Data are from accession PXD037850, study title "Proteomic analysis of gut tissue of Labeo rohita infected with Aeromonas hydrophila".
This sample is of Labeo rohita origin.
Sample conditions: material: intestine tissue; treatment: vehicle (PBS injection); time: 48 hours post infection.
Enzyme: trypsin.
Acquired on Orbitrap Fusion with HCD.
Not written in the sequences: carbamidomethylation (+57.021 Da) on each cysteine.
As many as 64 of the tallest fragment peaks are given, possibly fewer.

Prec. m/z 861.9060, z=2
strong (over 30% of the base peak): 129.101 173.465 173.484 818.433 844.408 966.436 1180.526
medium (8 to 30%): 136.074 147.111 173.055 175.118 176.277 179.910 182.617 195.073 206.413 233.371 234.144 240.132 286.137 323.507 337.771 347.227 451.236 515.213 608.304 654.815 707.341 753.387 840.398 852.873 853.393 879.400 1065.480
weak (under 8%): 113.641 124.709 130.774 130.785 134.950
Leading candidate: (carb)-ELEKDVSGDTSGDLSK (85%)
Modifications: carbamylation on the N-terminus
Elemental formula: C69H115N19O32
Calculated monoisotopic mass: 1721.7956 Da
Mass error: +1.1 ppm
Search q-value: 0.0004
From protein: Annexin (ROHU_034122, A0A498L6W7)
Location: 153-168
Assigned peaks: [(129.101, "y1-H2O"), (147.111, "y1"), (173.055, "b1"), (234.144, "y2"), (286.137, "b2"), (347.227, "y3"), (654.815, "y13^2+"), (844.408, "b7"), (853.393, "p-NH3^2+"), (879.400, "y9"), (966.436, "y10"), (1180.526, "y12")]